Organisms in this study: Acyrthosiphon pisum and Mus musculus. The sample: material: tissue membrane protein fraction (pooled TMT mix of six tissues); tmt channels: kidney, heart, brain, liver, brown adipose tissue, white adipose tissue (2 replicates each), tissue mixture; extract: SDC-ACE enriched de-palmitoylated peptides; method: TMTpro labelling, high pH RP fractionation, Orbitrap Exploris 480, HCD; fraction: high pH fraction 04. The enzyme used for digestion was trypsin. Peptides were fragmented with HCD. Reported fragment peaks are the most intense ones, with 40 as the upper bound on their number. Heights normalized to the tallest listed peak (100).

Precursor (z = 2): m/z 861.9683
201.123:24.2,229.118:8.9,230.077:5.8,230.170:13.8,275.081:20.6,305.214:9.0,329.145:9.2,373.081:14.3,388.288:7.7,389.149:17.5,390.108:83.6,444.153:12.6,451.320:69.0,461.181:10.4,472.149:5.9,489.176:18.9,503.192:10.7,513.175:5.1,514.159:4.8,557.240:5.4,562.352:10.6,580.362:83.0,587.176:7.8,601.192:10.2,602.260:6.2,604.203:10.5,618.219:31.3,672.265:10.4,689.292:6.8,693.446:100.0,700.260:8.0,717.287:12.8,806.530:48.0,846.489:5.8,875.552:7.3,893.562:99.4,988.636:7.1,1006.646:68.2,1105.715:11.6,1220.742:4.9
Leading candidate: DIC(cam)NDVLSLLEK(tmtpro), probability 0.99
Chemical formula: C68[13C]7H128N16[15N]2O25S
Calculated monoisotopic mass: 1721.9194 Da
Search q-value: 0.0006
Taxon: Mus musculus
Fragment annotation:
201.123 → a2
229.118 → b2
230.077 → int(ND)
275.081 → int(C(cam)N)
305.214 → tag ion
329.145 → int(NDV)
389.149 → b3
390.108 → int(C(cam)ND)
451.320 → y1
489.176 → int(C(cam)NDV)
503.192 → b4
562.352 → y2-H2O
580.362 → y2
601.192 → b5-NH3
618.219 → b5
689.292 → a6
693.446 → y3
700.260 → b6-NH3
717.287 → b6
806.530 → y4
875.552 → y5-H2O
893.562 → y5
988.636 → y6-H2O
1006.646 → y6
1105.715 → y7
1220.742 → y8